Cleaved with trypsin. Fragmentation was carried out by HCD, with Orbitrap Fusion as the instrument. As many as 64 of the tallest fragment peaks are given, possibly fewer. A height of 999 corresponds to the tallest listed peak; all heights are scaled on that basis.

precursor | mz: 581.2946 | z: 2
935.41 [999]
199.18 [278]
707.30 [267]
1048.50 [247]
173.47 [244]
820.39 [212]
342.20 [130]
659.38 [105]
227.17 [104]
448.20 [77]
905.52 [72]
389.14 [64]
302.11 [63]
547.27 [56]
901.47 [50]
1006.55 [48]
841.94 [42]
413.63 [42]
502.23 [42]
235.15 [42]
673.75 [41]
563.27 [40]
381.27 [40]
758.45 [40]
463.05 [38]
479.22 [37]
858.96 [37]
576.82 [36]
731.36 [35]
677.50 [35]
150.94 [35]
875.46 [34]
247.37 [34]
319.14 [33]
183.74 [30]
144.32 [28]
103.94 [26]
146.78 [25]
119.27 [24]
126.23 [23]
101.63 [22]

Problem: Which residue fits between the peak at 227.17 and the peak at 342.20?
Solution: The step is 115.03; aspartate (D) has residue mass 115.03 and matches it.

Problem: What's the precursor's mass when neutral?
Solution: Subtract 1.00728 from the m/z and multiply the result by 2: 1160.575 Da.

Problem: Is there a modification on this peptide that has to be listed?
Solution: Yes, namely carbamidomethylation on C5.

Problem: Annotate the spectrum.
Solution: 935.41: y8 | 199.18: a2 | 707.30: y6 | 1048.50: y9 | 820.39: y7 | 342.20: b3 | 227.17: b2 | 448.20: y4 | 547.27: y5 | 502.23: internal LDIC(cam)

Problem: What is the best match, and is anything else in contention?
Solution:
  ILDIC(cam)VEGDK (prob. 99%)

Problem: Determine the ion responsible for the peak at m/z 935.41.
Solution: mz=935.41; ion=y8; description=the last 8 residues (DICVEGDK), charge 1+

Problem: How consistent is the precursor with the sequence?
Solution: We calculate m/z 581.2946, so the error is -0.1 ppm.

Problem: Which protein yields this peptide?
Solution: Curved DNA-binding protein Cdb4 (cdb4, B6JVH1), residues 51 to 60.